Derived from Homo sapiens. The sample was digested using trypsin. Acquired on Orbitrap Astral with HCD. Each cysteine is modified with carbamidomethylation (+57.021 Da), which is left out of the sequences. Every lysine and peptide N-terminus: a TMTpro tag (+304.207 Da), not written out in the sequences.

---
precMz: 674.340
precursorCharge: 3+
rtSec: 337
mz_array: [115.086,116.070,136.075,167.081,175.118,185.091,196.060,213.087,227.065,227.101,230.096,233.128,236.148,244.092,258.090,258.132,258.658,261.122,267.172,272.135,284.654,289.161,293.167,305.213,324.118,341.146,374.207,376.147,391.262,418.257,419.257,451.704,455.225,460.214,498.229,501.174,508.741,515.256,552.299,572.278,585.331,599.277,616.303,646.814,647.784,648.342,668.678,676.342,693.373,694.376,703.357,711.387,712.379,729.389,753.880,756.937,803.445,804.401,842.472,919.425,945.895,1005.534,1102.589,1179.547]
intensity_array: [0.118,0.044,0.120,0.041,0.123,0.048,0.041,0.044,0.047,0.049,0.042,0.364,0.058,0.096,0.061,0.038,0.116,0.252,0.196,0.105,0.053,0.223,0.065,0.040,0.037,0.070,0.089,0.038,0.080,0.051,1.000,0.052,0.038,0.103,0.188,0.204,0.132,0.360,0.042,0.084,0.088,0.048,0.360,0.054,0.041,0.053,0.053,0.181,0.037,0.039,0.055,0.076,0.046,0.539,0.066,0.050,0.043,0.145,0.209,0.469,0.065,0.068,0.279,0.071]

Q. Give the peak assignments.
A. 175.118 y1, 289.161 y2, 515.256 y4, 258.132 y4++, 616.303 y5, 729.389 y6, 842.472 y7, 1005.534 y8, 1102.589 y9, 419.257 b1, 676.342 b3, 804.401 b4, 919.425 b5, 1179.547 b7, 272.135 y2-NH3, 498.229 y4-NH3, 599.277 y5-NH3, 391.262 a1, 648.342 a3, 185.091 int(DP-CO), 213.087 int(DP), 227.101 int(PE), 230.096 int(PC-CO), 233.128 int(PY-CO), 244.092 int(QD), 258.090 int(PC), 261.122 int(PY), 341.146 int(QDP), 374.207 int(PYI), 376.147 int(DPY), 501.174 int(PCQD), 136.075 Imm-Y, 305.213 tag ion

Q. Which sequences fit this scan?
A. NPCQDPYILTPENR (0.99)

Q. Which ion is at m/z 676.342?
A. For m/z 676.342, the assignment is b3: the first 3 residues (NPC), charge 1+.

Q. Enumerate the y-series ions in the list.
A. y1, y2, y4, y5, y6, y7, y8 and y9.

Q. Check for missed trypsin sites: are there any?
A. No, none.

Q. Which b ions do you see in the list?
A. b1, b3, b4, b5 and b7.